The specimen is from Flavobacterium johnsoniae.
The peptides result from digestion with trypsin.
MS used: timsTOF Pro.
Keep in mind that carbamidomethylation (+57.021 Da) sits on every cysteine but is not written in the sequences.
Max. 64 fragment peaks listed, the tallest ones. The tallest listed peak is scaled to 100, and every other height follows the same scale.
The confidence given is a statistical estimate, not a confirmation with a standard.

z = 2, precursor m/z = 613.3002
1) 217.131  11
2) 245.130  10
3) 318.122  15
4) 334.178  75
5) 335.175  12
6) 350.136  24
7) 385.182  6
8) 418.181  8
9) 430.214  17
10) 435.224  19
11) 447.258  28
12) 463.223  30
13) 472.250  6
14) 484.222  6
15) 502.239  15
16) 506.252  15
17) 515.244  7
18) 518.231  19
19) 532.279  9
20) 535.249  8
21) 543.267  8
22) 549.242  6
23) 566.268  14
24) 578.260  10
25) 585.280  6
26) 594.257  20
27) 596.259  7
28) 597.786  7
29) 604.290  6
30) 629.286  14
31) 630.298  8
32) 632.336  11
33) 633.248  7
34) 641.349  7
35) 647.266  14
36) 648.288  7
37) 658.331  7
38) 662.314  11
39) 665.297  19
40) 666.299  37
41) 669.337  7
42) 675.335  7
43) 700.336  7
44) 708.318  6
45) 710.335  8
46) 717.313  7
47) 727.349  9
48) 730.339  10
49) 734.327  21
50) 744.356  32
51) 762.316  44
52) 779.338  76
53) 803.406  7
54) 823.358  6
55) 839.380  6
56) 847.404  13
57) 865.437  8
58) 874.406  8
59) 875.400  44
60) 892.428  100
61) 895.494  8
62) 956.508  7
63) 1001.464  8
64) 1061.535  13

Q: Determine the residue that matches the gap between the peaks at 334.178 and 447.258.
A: Gap 113.080: leucine or isoleucine (L/I), residue mass 113.084.

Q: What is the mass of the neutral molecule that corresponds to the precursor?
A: That works out to 1224.586 Da: (m/z − 1.00728) × 2.

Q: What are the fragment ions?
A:
| m/z | ion |
|---|---|
| 334.18 | y3 |
| 447.26 | y4 |
| 632.34 | y6 |
| 350.14 | b3 |
| 463.22 | b4 |
| 594.26 | b5 |
| 665.30 | b6 |
| 779.34 | b7 |
| 892.43 | b8 |
| 762.32 | b7-NH3 |
| 874.41 | b8-H2O |
| 875.40 | b8-NH3 |
| 435.22 | a4 |
| 566.27 | a5 |
| 604.29 | p-H2O++ |
| 245.13 | int(LM) |
| 430.21 | int(LMAN) |

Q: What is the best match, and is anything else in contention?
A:
1) FSDLMANLPFA, probability 99%

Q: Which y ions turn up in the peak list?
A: y3, y4 and y6.

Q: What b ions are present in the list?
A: b3, b4, b5, b6, b7 and b8.

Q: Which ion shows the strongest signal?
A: m/z 892.428 corresponds to b8, i.e. the first 8 residues (FSDLMANL), charge 1+.